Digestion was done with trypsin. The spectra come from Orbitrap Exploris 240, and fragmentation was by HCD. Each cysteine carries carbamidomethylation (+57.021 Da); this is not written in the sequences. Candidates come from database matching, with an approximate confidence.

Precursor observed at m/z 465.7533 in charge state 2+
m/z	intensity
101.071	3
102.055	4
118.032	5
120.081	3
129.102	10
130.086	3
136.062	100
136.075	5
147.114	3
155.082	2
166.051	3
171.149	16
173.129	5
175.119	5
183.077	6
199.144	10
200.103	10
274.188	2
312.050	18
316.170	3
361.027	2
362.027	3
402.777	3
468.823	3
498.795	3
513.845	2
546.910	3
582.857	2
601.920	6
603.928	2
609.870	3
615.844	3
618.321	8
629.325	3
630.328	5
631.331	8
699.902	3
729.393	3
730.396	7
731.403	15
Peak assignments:
175.119  y1
274.188  y2
618.321  y5
731.403  y6
200.103  b2
183.077  b2-NH3
101.071  imm Q
102.055  imm E
First choice: AQLSQEVR (98%)
Modified residues: none; Elemental formula: C38H67N13O14; Intensity explained: 17%; Bonds covered: 4 of 7; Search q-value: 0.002